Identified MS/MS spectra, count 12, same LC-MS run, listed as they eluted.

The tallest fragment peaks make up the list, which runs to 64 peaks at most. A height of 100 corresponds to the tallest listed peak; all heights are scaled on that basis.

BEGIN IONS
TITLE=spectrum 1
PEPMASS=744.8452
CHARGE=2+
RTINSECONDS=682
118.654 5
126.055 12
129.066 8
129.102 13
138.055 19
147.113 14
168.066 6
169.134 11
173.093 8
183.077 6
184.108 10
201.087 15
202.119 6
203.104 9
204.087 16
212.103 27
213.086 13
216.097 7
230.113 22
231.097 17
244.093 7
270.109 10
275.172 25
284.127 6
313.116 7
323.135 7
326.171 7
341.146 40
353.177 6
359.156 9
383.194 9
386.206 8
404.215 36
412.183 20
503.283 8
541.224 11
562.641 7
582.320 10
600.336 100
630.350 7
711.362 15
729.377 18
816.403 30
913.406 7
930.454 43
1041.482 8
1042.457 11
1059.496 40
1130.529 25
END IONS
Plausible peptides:
#1 AGTEAENSEPVEGAK 99%
Mass error: +1.3 ppm
Fragment matches: y1 (147.113) | y3 (275.172) | y4 (404.215) | y5 (503.283) | y6 (600.336) | y7 (729.377) | y8 (816.403) | y9 (930.454) | y10 (1059.496) | y11 (1130.529) | b2 (129.066) | b3 (230.113) | b4 (359.156) | y1-H2O (129.102) | y4-H2O (386.206) | y6-H2O (582.320) | y7-H2O (711.362) | y10-H2O (1041.482) | b3-H2O (212.103) | b4-H2O (341.146) | b5-H2O (412.183) | b6-H2O (541.224) | a3 (202.119) | int(EA-CO) (173.093) | int(EA-H2O) (183.077) | int(EA) (201.087) | int(TE-CO) (203.104) | int(TE-H2O) (213.086) | int(EN-CO) (216.097) | int(TE) (231.097) | int(EN) (244.093) | int(EPV) (326.171) | int(PVEG) (383.194)

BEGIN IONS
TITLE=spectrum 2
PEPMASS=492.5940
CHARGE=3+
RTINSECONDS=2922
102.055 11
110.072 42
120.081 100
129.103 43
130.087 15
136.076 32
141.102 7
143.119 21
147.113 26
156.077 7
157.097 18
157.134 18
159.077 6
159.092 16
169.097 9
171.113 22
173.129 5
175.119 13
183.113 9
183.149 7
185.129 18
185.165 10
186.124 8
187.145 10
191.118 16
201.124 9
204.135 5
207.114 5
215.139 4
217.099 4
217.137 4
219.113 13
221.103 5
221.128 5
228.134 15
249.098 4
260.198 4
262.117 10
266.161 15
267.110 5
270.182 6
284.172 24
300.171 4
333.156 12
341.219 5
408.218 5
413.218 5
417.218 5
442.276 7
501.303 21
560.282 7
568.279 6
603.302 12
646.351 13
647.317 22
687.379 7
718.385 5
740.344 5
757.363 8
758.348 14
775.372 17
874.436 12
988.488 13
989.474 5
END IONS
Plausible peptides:
#1 LGVAFNVQSFEHK 99%
Mass error: +2.2 ppm
Fragment matches: y1 (147.113) | y2 (284.172) | y3 (413.218) | y3(2+) (207.114) | y4 (560.282) | y5 (647.317) | y6 (775.372) | y7 (874.436) | y8 (988.488) | y9(2+) (568.279) | b2 (171.113) | b3 (270.182) | b4 (341.219) | y1-H2O (129.103) | y1-NH3 (130.087) | y2-H2O (266.161) | y6-H2O (757.363) | y6-NH3 (758.348) | a2 (143.119) | int(GV) (157.097) | int(AF-CO) (191.118) | int(AF) (219.113) | int(VQ) (228.134) | int(EH-H2O) (249.098) | int(FN) (262.117) | int(EH) (267.110) | int(AFN) (333.156) | E immonium (102.055) | H immonium (110.072) | F immonium (120.081)

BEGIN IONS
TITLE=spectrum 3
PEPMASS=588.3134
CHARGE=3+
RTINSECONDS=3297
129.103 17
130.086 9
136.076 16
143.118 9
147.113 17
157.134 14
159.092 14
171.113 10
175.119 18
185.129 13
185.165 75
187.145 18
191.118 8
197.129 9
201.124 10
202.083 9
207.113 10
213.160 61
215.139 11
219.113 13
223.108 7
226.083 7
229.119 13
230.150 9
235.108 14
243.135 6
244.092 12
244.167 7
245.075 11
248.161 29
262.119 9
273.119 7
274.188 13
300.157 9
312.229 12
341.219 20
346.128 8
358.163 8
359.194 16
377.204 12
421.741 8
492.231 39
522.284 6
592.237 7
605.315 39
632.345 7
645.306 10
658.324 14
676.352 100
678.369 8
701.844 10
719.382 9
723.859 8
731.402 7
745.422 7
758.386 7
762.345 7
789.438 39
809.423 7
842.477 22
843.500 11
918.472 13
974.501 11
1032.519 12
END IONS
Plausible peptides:
#1 VLVASNFNEIALDETK 99%
Mass error: +2.0 ppm
Fragment matches: y1 (147.113) | y2 (248.161) | y3 (377.204) | y4 (492.231) | y5 (605.315) | y6 (676.352) | y7 (789.438) | y8 (918.472) | y9 (1032.519) | b2 (213.160) | b3 (312.229) | b7 (731.402) | b9 (974.501) | y1-H2O (129.103) | y1-NH3 (130.086) | y2-H2O (230.150) | y3-H2O (359.194) | a2 (185.165) | int(VA-CO) (143.118) | int(IA-CO) (157.134) | int(VA) (171.113) | int(IA) (185.129) | int(LD-CO) (201.124) | int(SN) (202.083) | int(EI-CO) (215.139) | int(NE-H2O) (226.083) | int(LD) (229.119) | int(EI) (243.135) | int(NE) (244.092) | int(DE) (245.075) | int(NF) (262.119) | int(ASN) (273.119) | int(ALD) (300.157) | int(DET) (346.128) | int(LDE) (358.163)

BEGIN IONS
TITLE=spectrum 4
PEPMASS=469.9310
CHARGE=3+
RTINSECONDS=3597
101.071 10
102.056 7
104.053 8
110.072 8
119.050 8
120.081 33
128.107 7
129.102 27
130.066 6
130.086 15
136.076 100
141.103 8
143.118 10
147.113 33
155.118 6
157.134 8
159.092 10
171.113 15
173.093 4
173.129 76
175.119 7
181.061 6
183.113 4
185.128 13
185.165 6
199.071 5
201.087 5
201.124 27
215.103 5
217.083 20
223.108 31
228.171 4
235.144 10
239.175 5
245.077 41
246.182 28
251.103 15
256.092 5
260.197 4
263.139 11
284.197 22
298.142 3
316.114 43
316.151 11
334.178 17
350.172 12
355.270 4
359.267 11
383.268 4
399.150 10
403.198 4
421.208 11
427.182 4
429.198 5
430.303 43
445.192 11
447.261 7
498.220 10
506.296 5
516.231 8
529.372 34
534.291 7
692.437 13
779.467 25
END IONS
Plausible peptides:
#1 TVDEALSYVALVK 99%
Mass error: +3.9 ppm
Fragment matches: y1 (147.113) | y2 (246.182) | y3 (359.267) | y4 (430.303) | y5 (529.372) | y6 (692.437) | y7 (779.467) | b2 (201.124) | b3 (316.151) | b4 (445.192) | b5 (516.231) | y1-H2O (129.102) | y1-NH3 (130.086) | y2-H2O (228.171) | b2-H2O (183.113) | b3-H2O (298.142) | b4-H2O (427.182) | b5-H2O (498.220) | a2 (173.129) | int(VA-CO) (143.118) | int(AL-CO) (157.134) | int(VA) (171.113) | int(EA-CO) (173.093) | int(AL) (185.128) | int(EA) (201.087) | int(VD) (215.103) | int(DE-CO) (217.083) | int(SY-CO) (223.108) | int(YV-CO) (235.144) | int(DE) (245.077) | int(SY) (251.103) | int(YV) (263.139) | int(VAL) (284.197) | int(DEA) (316.114) | int(YVA) (334.178) | int(SYV) (350.172) | int(VALV) (383.268) | int(SYVA) (421.208) | int(DEAL) (429.198) | int(YVAL) (447.261) | E immonium (102.056) | Y immonium (136.076)

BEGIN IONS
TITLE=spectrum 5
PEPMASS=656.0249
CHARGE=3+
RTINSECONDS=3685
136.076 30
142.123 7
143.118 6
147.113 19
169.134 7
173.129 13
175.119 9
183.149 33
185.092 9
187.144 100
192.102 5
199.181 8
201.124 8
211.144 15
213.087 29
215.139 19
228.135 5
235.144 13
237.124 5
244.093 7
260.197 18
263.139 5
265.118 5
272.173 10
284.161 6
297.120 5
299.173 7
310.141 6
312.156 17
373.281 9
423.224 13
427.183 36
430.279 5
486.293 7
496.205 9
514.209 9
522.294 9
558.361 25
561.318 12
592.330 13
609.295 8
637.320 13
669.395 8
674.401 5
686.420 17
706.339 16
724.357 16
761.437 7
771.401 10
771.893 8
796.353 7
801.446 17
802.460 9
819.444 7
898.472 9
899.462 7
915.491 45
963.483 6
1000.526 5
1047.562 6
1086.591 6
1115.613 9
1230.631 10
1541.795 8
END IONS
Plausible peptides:
#1 TIPLPDVDSINDQGQLLK 99%
Mass error: +5.6 ppm
Fragment matches: y1 (147.113) | y2 (260.197) | y3 (373.281) | y3(2+) (187.144) | y5 (558.361) | y6 (686.420) | y7 (801.446) | y8 (915.491) | y10 (1115.613) | y11 (1230.631) | y14 (1541.795) | y14(2+) (771.401) | b2 (215.139) | y6-NH3 (669.395) | y8-NH3 (898.472) | int(GQL) (299.173) | int(PDV) (312.156) | int(PLPD) (423.224) | int(PDVD) (427.183) | int(PLPDV) (522.294) | int(PLPDVD) (637.320)

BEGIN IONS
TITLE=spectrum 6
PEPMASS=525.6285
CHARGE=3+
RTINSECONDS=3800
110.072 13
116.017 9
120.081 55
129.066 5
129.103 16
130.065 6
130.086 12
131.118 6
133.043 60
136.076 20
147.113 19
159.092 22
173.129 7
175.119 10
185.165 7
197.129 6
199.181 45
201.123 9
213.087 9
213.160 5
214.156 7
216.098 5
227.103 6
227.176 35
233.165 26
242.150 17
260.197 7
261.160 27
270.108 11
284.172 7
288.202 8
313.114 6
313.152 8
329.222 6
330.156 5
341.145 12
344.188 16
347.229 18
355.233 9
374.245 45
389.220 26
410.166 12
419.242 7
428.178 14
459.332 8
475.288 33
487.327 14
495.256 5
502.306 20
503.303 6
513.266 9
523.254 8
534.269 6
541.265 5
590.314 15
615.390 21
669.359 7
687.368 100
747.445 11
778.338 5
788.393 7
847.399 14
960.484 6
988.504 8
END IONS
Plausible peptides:
#1 IIFLQIC(cam)PDGASIK 99%
Mass error: +6.3 ppm
Fragment matches: y1 (147.113) | y2 (260.197) | y3 (347.229) | y5 (475.288) | y6 (590.314) | y7 (687.368) | y7(2+) (344.188) | y8 (847.399) | y9 (960.484) | b2 (227.176) | b3 (374.245) | b4 (487.327) | b5 (615.390) | y1-H2O (129.103) | y1-NH3 (130.086) | y3-H2O (329.222) | y4-NH3(2+) (201.123) | y7-H2O (669.359) | a2 (199.181) | a4 (459.332) | int(GA) (129.066) | int(PD) (213.087) | int(LQ-CO) (214.156) | int(GAS) (216.098) | int(IF-CO) (233.165) | int(LQ) (242.150) | int(IF) (261.160) | int(PDG) (270.108) | int(PDGA) (341.145) | int(LQI) (355.233) | int(FLQ) (389.220) | int(PDGAS) (428.178) | int(IFLQ) (502.306) | int(PDGASI) (541.265) | F immonium (120.081) | C(cam) immonium (133.043)

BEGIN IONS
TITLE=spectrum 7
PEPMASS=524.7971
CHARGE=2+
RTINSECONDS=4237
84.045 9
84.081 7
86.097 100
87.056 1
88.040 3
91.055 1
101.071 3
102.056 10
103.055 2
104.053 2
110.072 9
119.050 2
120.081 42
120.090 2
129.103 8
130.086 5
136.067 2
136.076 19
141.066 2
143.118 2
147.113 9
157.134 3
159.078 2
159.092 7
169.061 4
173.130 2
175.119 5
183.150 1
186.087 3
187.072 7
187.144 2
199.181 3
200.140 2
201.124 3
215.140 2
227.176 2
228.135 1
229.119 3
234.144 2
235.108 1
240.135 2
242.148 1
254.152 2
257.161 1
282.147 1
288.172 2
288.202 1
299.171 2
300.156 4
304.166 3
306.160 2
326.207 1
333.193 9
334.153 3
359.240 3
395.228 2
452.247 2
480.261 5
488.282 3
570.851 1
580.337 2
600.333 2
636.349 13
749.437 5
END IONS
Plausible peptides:
#1 EGLLGVFWK 99%
Mass error: +4.1 ppm
Fragment matches: y1 (147.113) | y2 (333.193) | y3 (480.261) | y5 (636.349) | y6 (749.437) | b2 (187.072) | b3 (300.156) | y1-H2O (129.103) | y1-NH3 (130.086) | b2-H2O (169.061) | b3-H2O (282.147) | b4-H2O (395.228) | b5-H2O (452.247) | a1 (102.056) | a2 (159.078) | int(LL-CO) (199.181) | int(LL) (227.176) | int(GVF) (304.166) | int(FW-CO) (306.160) | int(FW) (334.153) | E-H2O immonium (84.045) | K-NH3 immonium (84.081) | L/I immonium (86.097) | F immonium (120.081) | W immonium (159.092)

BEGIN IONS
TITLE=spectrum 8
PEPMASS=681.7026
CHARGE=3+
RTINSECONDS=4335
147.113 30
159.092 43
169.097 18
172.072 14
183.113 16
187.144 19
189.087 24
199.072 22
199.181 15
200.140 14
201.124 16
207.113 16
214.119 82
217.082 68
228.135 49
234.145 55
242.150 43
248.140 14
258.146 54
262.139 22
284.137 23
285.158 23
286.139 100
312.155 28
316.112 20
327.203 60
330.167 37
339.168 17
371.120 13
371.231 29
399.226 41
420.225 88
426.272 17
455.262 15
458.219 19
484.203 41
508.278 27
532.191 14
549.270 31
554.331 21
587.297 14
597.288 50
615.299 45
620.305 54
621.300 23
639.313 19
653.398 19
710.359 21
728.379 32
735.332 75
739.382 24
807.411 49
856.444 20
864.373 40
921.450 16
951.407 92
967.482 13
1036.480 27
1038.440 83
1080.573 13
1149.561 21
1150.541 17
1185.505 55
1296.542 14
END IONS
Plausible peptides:
#1 VNIVQVQILDNPAMFVDK 99%
Mass error: -0.5 ppm
Fragment matches: y1 (147.113) | y2 (262.139) | y4 (508.278) | y5 (639.313) | y6 (710.359) | y7 (807.411) | y8 (921.450) | y9 (1036.480) | y10 (1149.561) | b2 (214.119) | b3 (327.203) | b4 (426.272) | b5 (554.331) | b6 (653.398) | int(NIVQ) (455.262)

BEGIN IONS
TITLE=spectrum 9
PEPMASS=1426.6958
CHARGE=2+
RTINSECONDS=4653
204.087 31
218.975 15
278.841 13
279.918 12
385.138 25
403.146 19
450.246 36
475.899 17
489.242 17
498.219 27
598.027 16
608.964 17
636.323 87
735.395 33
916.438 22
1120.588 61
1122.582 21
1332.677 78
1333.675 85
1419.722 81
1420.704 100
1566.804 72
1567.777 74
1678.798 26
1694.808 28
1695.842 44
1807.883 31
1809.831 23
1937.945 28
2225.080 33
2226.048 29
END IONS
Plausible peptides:
#1 ISEGEISAEELQFSPDGNTLVWFQR 90%
Mass error: +3.7 ppm
Fragment matches: y3 (450.246) | y4 (636.323) | y5 (735.395) | y9 (1120.588) | y11 (1332.677) | y12 (1419.722) | y14 (1694.808) | y15 (1807.883) | b9 (916.438) | b5-H2O (498.219) | int(SEGE) (403.146) | y11 13C (1333.675)

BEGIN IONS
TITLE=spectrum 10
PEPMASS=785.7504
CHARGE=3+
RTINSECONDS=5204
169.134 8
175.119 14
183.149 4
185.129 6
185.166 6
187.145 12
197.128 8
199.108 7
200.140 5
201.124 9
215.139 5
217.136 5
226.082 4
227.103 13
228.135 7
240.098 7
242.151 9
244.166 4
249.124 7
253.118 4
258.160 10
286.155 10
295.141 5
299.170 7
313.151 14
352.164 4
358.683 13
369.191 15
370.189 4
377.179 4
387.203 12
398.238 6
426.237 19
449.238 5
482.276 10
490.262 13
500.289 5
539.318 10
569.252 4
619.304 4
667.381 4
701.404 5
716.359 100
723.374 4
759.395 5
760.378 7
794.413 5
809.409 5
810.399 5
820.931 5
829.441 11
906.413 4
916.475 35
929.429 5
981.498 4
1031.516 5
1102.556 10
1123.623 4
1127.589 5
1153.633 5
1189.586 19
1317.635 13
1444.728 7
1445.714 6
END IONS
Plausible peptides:
#1 WVTIPTNIIQSWSIPEISDR 99%
Mass error: +1.0 ppm
Fragment matches: y1 (175.119) | y3 (377.179) | y4 (490.262) | y5 (619.304) | y6 (716.359) | y6(2+) (358.683) | y7 (829.441) | y8 (916.475) | y9 (1102.556) | y10 (1189.586) | y11 (1317.635) | b2 (286.155) | b3 (387.203) | b4 (500.289) | b3-H2O (369.191) | b4-H2O (482.276) | b7-H2O (794.413) | a2 (258.160) | int(TI-CO) (187.145) | int(TI-H2O) (197.128) | int(PT) (199.108) | int(NI-CO) (200.140) | int(VT) (201.124) | int(TI) (215.139) | int(PE) (227.103) | int(NI) (228.135) | int(IQ) (242.151) | int(PTN-H2O) (295.141) | int(PTN) (313.151) | int(IPTN) (426.237) | int(PTNII) (539.318) | int(PTNIIQ) (667.381)

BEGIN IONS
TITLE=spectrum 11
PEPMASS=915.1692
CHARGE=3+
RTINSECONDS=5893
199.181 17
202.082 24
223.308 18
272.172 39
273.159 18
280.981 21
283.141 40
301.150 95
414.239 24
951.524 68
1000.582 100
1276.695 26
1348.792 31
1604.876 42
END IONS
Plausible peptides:
#1 NSVIISDLPSLAEQYLPFHAFLLR 90%
Mass error: +4.1 ppm
Fragment matches: y8 (1000.582) | y13 (1604.876) | y16(2+) (951.524) | b2 (202.082) | b3 (301.150) | b4 (414.239) | b3-H2O (283.141) | b23-NH3(2+) (1276.695) | a3 (273.159)

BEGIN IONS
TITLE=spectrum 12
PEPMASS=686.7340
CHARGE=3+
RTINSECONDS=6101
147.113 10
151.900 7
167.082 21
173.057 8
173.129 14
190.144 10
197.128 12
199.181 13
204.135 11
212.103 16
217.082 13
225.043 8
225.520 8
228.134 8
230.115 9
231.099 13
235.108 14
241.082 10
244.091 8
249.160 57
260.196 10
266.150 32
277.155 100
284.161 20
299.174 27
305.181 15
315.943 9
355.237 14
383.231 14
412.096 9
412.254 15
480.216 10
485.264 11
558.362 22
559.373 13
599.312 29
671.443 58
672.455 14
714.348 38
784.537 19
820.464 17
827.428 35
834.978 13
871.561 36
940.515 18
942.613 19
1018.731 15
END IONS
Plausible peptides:
#1 IYIPSVVTDGAASLINAIIK 90%
Mass error: +1.4 ppm
Fragment matches: y1 (147.113) | y2 (260.196) | y5 (558.362) | y6 (671.443) | y7 (784.537) | y8 (871.561) | y9 (942.613) | y17(2+) (834.978) | b2 (277.155) | a2 (249.160) | int(AAS-H2O) (212.103) | int(AAS) (230.115) | int(DGA) (244.091) | int(PSV-H2O) (266.150) | int(PSV) (284.161) | int(INA) (299.174) | int(PSVV) (383.231) | int(LINA) (412.254)

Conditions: Proteins were digested with trypsin. Fragmentation mode: HCD.